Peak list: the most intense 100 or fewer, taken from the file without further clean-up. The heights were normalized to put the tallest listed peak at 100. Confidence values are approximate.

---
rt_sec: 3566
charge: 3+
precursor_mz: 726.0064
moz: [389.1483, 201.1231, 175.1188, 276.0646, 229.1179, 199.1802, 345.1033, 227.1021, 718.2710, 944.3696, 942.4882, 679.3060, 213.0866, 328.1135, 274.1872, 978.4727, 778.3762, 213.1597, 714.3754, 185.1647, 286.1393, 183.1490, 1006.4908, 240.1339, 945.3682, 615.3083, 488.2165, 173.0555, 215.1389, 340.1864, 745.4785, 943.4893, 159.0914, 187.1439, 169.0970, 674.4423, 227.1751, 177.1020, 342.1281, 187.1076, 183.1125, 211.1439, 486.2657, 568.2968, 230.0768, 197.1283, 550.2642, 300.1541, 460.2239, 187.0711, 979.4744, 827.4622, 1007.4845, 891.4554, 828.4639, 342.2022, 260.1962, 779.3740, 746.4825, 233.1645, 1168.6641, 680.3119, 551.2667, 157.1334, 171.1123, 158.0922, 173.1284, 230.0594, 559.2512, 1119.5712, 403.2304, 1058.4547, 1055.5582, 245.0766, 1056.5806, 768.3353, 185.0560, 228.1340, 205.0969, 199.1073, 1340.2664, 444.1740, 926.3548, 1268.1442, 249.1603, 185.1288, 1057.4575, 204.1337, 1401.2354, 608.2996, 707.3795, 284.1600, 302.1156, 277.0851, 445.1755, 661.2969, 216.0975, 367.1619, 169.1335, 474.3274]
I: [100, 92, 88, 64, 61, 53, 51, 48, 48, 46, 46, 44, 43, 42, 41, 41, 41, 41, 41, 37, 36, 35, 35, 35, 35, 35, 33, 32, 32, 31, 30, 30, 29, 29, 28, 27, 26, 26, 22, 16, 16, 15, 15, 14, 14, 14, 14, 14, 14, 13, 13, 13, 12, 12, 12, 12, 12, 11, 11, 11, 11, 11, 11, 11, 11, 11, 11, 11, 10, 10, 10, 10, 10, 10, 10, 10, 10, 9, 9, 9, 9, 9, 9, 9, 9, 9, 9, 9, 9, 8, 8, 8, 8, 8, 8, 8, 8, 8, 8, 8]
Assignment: C[Carbamidomethyl]DLVDDPELIDLVEM[Oxidation]EVR
Confidence: 0.90
Mods: carbamidomethylation on C1 and oxidation on M15 | Calculated monoisotopic mass: 2175.0075 Da | Cleavages seen: 14 of 17 | Neutral mass: 2174.997 Da | Residues whose order the peaks leave open: C1-D2, P7-E8
Ions assigned:
b3	389.15
y1	175.12
b2	276.06
b6	718.27
b8	944.37
y8-CH4SO	942.49
y5	679.31
internal DDP	328.11
y2	274.19
y6	778.38
y6-CH4SO	714.38
y8	1006.49
b8 13C	945.37
y5-CH4SO	615.31
b4	488.22
internal PEL	340.19
y8-CH4SO 13C	943.49
internal DPE	342.13
y4-CH4SO	486.27
internal PELID	568.30
y4	550.26
a4	460.22
y7-CH4SO	827.46
y7	891.46
y7-CH4SO 13C	828.46
internal LID	342.20
y6 13C	779.37
y10-CH4SO	1168.66
y5 13C	680.31
y1-NH3	158.09
y9	1119.57
y3	403.23
b9 13C	1058.45
b8-H2O	926.35
b9	1057.46
y5-H2O	661.30

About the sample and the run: Protease: trypsin. Peptides were fragmented with HCD and the spectra were recorded on Q Exactive.